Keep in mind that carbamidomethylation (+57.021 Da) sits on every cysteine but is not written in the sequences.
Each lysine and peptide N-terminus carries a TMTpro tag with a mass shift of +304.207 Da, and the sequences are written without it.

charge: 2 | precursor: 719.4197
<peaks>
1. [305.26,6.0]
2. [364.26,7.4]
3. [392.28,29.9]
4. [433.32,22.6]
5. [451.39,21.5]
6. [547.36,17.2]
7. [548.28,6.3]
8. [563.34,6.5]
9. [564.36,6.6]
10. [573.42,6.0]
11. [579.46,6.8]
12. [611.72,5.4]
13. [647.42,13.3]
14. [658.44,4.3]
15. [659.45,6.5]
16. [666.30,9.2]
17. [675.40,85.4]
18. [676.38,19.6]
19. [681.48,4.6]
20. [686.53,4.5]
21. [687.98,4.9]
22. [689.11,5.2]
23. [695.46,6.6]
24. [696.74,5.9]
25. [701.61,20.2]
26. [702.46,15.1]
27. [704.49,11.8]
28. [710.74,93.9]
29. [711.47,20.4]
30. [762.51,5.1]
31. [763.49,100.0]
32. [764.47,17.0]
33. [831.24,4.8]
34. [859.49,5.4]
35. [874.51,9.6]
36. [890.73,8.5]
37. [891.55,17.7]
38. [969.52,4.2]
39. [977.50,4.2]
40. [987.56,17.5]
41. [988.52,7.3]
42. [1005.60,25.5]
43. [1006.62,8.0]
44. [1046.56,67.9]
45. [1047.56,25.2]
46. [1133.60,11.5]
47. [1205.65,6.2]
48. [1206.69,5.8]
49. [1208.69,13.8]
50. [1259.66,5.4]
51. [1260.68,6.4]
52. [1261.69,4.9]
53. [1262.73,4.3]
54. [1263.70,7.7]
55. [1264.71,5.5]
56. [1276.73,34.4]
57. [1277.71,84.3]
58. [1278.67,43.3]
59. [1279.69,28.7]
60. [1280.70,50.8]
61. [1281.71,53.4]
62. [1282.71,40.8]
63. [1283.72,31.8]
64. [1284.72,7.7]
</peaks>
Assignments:
763.49 → y4
710.74 → precursor-H2O 2+
675.40 → b3
1005.60 → y6
433.32 → b1
451.39 → y1
676.38 → b3 isotope
891.55 → y5
987.56 → b6
547.36 → b2
764.47 → y4 isotope
647.42 → a3
874.51 → y5-NH3
666.30 → y3
1006.62 → y6 isotope
579.46 → y2
548.28 → b2 isotope
859.49 → b5
658.44 → b3-NH3
969.52 → b6-H2O
Interpretation: QNQPSQK [firm, 99%]
Monoisotopic mass: 1436.8233 Da
Error: +1.1 ppm
Explained intensity: 40%
Cleavages seen: 6 of 6
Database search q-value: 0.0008

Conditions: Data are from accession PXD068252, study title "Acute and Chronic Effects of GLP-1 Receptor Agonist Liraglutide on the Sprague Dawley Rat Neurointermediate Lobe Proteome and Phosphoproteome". Sample: Rattus norvegicus. Conditions of this sample: material: neurointermediate lobe of pituitary; strain: Sprague Dawley; fraction: 10. Enzyme used for proteolysis: trypsin. Fragmentation was carried out by CID, with Orbitrap Fusion Lumos as the instrument. Low-resolution MS/MS; allow 0.5 m/z on fragment masses.